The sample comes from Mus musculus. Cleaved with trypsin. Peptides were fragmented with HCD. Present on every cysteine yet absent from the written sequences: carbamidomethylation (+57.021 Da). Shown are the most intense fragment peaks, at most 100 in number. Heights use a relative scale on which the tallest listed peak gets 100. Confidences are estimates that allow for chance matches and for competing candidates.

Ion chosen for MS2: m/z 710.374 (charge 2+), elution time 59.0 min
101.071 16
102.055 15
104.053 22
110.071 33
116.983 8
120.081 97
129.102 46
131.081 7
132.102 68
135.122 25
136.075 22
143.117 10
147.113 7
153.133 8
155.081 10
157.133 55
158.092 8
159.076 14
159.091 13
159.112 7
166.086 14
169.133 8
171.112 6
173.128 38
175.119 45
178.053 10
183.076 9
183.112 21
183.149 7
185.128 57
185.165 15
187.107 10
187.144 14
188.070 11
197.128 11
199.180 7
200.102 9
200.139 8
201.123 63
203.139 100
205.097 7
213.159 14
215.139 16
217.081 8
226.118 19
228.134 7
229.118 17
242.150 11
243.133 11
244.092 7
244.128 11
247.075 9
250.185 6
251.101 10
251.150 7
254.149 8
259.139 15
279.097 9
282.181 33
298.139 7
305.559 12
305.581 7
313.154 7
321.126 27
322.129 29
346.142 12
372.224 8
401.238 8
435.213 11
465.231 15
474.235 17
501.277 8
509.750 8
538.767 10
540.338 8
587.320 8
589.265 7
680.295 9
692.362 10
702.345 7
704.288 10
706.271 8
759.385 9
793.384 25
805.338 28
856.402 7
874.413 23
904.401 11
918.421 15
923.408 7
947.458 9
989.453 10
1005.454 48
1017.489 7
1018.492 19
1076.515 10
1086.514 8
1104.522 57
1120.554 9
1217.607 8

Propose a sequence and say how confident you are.
1) LSVTDDKDMVLAL | 99%

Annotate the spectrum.
104.053: immonium M
132.102: y1+
173.128: a2+
183.112: b2-H2O+
185.128: y2-H2O+
201.123: b2+
203.139: y2+
282.181: b3-H2O+
346.142: DMV internal
401.238: b4+
474.235: KDMV internal
759.385: b7+
856.402: b8-H2O+
874.413: b8+
1005.454: b9+
1086.514: b10-H2O+
1104.522: b10+
1120.554: y10+
1217.607: b11+

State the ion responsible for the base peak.
The signal at m/z 203.139 is annotated y2+: the last 2 residues (AL), charge 1+.

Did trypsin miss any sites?
The number of missed sites is 1: after K7.

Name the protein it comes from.
Nebulin (Neb, A0A571BF58), residues 6353 to 6365.